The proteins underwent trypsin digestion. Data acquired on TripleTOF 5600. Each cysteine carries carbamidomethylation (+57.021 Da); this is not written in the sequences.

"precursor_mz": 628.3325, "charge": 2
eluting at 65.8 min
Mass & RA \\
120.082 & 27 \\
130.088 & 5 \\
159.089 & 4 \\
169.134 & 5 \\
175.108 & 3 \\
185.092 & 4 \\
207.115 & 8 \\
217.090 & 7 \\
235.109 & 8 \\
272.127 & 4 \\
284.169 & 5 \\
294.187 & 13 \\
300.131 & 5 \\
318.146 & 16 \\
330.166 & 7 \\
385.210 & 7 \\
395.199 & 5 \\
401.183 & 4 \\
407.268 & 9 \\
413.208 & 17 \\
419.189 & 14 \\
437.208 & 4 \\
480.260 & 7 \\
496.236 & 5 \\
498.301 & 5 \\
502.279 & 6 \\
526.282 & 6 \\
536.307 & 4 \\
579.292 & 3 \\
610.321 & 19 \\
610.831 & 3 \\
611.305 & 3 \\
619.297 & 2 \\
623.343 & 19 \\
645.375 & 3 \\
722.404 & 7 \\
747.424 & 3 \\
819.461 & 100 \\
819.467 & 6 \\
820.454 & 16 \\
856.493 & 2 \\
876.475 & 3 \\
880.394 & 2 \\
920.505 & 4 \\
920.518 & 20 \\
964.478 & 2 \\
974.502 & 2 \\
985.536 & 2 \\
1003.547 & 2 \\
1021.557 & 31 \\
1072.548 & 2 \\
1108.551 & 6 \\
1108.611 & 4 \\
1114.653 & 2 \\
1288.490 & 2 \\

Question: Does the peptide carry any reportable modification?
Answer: None.

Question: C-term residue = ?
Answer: K (lysine).

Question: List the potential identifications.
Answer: FSTTPVSEIFK
Reliability: near certain

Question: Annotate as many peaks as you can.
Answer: 120.082 = imm(F); 130.088 = y1-17; 207.115 = a2; 235.109 = b2; 318.146 = b3-18; 330.166 = internal SEI; 385.210 = internal TPVS; 407.268 = y3; 419.189 = b4-18; 437.208 = b4; 502.279 = y9-18^2+; 536.307 = y4; 623.343 = y5; 722.404 = y6; 819.461 = y7; 920.505 = y8; 1003.547 = y9-18; 1021.557 = y9

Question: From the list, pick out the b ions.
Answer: b2 and b4.

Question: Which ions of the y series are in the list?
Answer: y3, y4, y5, y6, y7, y8 and y9.

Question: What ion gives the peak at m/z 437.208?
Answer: mz=437.208; ion=b4; description=the first 4 residues (FSTT), charge 1+

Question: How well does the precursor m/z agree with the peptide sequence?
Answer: The expected m/z is 628.3321, making the error +0.7 ppm.